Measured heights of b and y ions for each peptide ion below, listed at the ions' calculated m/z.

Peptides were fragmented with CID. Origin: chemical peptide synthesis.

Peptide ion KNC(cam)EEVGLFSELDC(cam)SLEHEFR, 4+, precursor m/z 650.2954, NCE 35
761.336 Th, 100 <y12^2>;
761.348 Th, 100 <b13^2>;
834.870 Th, 83 <y13^2>;
556.916 Th, 40 <y13^3>;
596.756 Th, 37 <y9^2>;
717.820 Th, 35 <y11^2>;
539.243 Th, 26 <y8^2>;
539.255 Th, 26 <b9^2>;
582.771 Th, 25 <b10^2>;
465.721 Th, 24 <b8^2>;
919.923 Th, 22 <y15^2>;
930.435 Th, 17 <b8>;
817.351 Th, 17 <b7>;
703.835 Th, 15 <b12^2>;
760.329 Th, 12 <b6>;
891.412 Th, 11 <y14^2>;
613.617 Th, 10 <y15^3>;
661.261 Th, 9 <b5>;
594.610 Th, 7 <y14^3>;
588.289 Th, 7 <y4>;
380.668 Th, 5 <b6^2>;
409.179 Th, 5 <b7^2>;
507.893 Th, 5 <y12^3>;
824.026 Th, 4 <y20^3>;
689.654 Th, 4 <y17^3>;
830.416 Th, 3 <y6>;
532.218 Th, 3 <b4>;
322.187 Th, 3 <y2>;
1077.478 Th, 3 <y8>;
1077.503 Th, 3 <b9>;
917.448 Th, 3 <y7>;
969.457 Th, 3 <y16^2>;
415.711 Th, 3 <y6^2>;
459.227 Th, 3 <y7^2>;
716.651 Th, 3 <b18^3>;
331.134 Th, 2 <b5^2>;
435.868 Th, 2 <y10^3>;
808.688 Th, 2 <b20^3>;
732.669 Th, 2 <y18^3>;
841.363 Th, 2 <b14^2>;
359.169 Th, 2 <y5^2>;
941.422 Th, 1 <b16^2>;
243.145 Th, 1 <b2>;
786.012 Th, 1 <y19^3>;
403.176 Th, 1 <b3>;
398.173 Th, 1 <y9^3>;
359.831 Th, 1 <y8^3>;
239.782 Th, 1 <y5^3>;
759.665 Th, 1 <b19^3>;
884.879 Th, 1 <b15^2>;
653.298 Th, 1 <y10^2>;
478.882 Th, 1 <y11^3>;
226.119 Th, 1 <y3^2>;
306.487 Th, 1 <y7^3>;
1005.943 Th, 1 <b17^2>;
1098.499 Th, 1 <y18^2>;
1074.472 Th, 1 <b18^2>;
1305.589 Th, 1 <y10>;
202.092 Th, 1 <b3^2>;
1164.535 Th, 1 <b10>;
1293.578 Th, 1 <b11>;
1192.505 Th, 1 <y9>

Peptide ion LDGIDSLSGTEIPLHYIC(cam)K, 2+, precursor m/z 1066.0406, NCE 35
930.487 Th, 100 <y7>;
951.985 Th, 47 <y17^2>;
1417.714 Th, 30 <y12>;
1043.571 Th, 24 <y8>;
1330.682 Th, 19 <y11>;
583.291 Th, 14 <y4>;
1201.595 Th, 14 <b12>;
720.350 Th, 13 <y5>;
809.419 Th, 12 <y14^2>;
1172.613 Th, 9 <y9>;
1273.661 Th, 8 <y10>;
1548.790 Th, 7 <b15>;
1617.830 Th, 7 <y14>;
1088.511 Th, 7 <b11>;
1530.798 Th, 6 <y13>;
1824.938 Th, 6 <b17>;
1711.854 Th, 6 <b16>;
420.228 Th, 4 <y3>;
959.468 Th, 4 <b10>;
866.932 Th, 4 <y15^2>;
714.367 Th, 4 <b7>;
923.474 Th, 4 <y16^2>;
514.251 Th, 3 <b5>;
1732.857 Th, 3 <y15>;
601.283 Th, 3 <b6>;
1411.731 Th, 3 <b14>;
1009.499 Th, 3 <y18^2>;
858.420 Th, 3 <b9>;
801.399 Th, 3 <b8>;
992.988 Th, 2 <b18^2>;
833.434 Th, 2 <y6>;
307.143 Th, 2 <y2>;
856.430 Th, 1 <b16^2>;
1298.647 Th, 1 <b13>;
709.361 Th, 1 <y12^2>;
665.845 Th, 1 <y11^2>;
399.224 Th, 1 <b4>;
1984.969 Th, 1 <b18>;
637.334 Th, 1 <y10^2>;
1902.963 Th, 1 <y17>;
1845.942 Th, 1 <y16>

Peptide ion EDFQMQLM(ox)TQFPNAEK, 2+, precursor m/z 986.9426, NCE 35
558.288 Th, 100 <y5>;
705.357 Th, 84 <y6>;
1415.597 Th, 60 <b11>;
934.463 Th, 46 <y8>;
1081.498 Th, 43 <y9>;
1194.582 Th, 42 <y10>;
1268.529 Th, 33 <b10>;
1322.641 Th, 32 <y11>;
864.908 Th, 25 <y14^2>;
892.387 Th, 21 <b7>;
1453.681 Th, 20 <y12>;
1039.422 Th, 18 <b8>;
833.415 Th, 15 <y7>;
779.303 Th, 13 <b6>;
791.374 Th, 12 <y13^2>;
651.244 Th, 12 <b5>;
1140.470 Th, 8 <b9>;
1697.730 Th, 7 <b14>;
541.253 Th, 6 <y9^2>;
347.193 Th, 5 <y3>;
1826.772 Th, 5 <b15>;
520.204 Th, 4 <b4>;
727.344 Th, 4 <y12^2>;
1626.693 Th, 3 <b13>;
461.235 Th, 3 <y4>;
922.421 Th, 2 <y15^2>;
661.824 Th, 2 <y11^2>;
392.145 Th, 2 <b3>;
1512.650 Th, 1 <b12>;
276.155 Th, 1 <y2>;
1581.740 Th, 1 <y13>;
1728.808 Th, 1 <y14>

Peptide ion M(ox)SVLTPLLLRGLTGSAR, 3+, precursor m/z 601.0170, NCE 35
734.454 Th, 100 <y14^2>;
734.931 Th, 100 <b14^2>;
627.388 Th, 34 <y12^2>;
783.988 Th, 30 <y15^2>;
677.912 Th, 26 <y13^2>;
334.143 Th, 13 <b3>;
827.504 Th, 8 <y16^2>;
235.075 Th, 6 <b2>;
447.227 Th, 3 <b4>;
465.778 Th, 2 <y9^2>;
548.275 Th, 2 <b5>;
578.862 Th, 1 <y11^2>;
522.320 Th, 1 <y10^2>;
655.897 Th, 1 <b12^2>;
491.257 Th, 1 <y5>;
661.363 Th, 1 <y7>;
409.236 Th, 1 <y8^2>;
390.210 Th, 1 <y4>;
778.447 Th, 1 <b15^2>;
645.328 Th, 1 <b6>;
813.966 Th, 1 <b16^2>;
706.421 Th, 1 <b13^2>;
871.496 Th, 1 <b8>;
758.412 Th, 1 <b7>;
333.188 Th, 1 <y3>;
817.464 Th, 1 <y8>;
984.580 Th, 1 <b9>;
246.132 Th, 1 <y5^2>;
246.156 Th, 1 <y2>;
930.548 Th, 1 <y9>;
175.119 Th, 1 <y1>;
331.185 Th, 1 <y7^2>;
1411.834 Th, 1 <b13>;
1310.786 Th, 1 <b12>;
1140.681 Th, 1 <b10>

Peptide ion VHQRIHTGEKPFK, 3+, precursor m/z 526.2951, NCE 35
670.875 Th, 100 <y11^2>;
715.886 Th, 62 <b12^2>;
521.294 Th, 44 <b4>;
237.135 Th, 36 <b2>;
386.222 Th, 20 <b6^2>;
403.724 Th, 16 <y7^2>;
806.441 Th, 12 <y7>;
391.234 Th, 10 <y3>;
705.393 Th, 9 <y6>;
519.329 Th, 9 <y4>;
436.746 Th, 9 <b7^2>;
472.253 Th, 9 <y8^2>;
593.826 Th, 8 <b10^2>;
739.405 Th, 8 <y12^2>;
771.437 Th, 8 <b6>;
634.378 Th, 6 <b5>;
365.193 Th, 6 <b3>;
606.846 Th, 6 <y10^2>;
648.372 Th, 4 <y5>;
317.693 Th, 4 <b5^2>;
294.181 Th, 1 <y2>;
943.500 Th, 1 <y8>;
183.100 Th, 1 <b3^2>;
353.200 Th, 1 <y6^2>;
1056.584 Th, 1 <y9>;
261.151 Th, 1 <b4^2>;
872.485 Th, 1 <b7>

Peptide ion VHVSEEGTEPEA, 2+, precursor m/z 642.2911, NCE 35
968.432 Th, 100 <b9>;
316.150 Th, 51 <y3>;
597.767 Th, 23 <b11^2>;
839.389 Th, 10 <b8>;
681.320 Th, 6 <b6>;
603.262 Th, 4 <y6>;
445.193 Th, 4 <y4>;
552.278 Th, 3 <b5>;
732.305 Th, 3 <y7>;
533.246 Th, 2 <b10^2>;
738.342 Th, 2 <b7>;
336.203 Th, 1 <b3>;
219.098 Th, 1 <y2>;
1065.485 Th, 1 <b10>;
423.235 Th, 1 <b4>;
948.379 Th, 1 <y9>;
237.135 Th, 1 <b2>;
1047.448 Th, 1 <y10>;
861.347 Th, 1 <y8>;
484.720 Th, 1 <b9^2>;
546.241 Th, 1 <y5>;
1184.507 Th, 1 <y11>;
1194.527 Th, 1 <b11>;
341.164 Th, 1 <b6^2>;
420.198 Th, 1 <b8^2>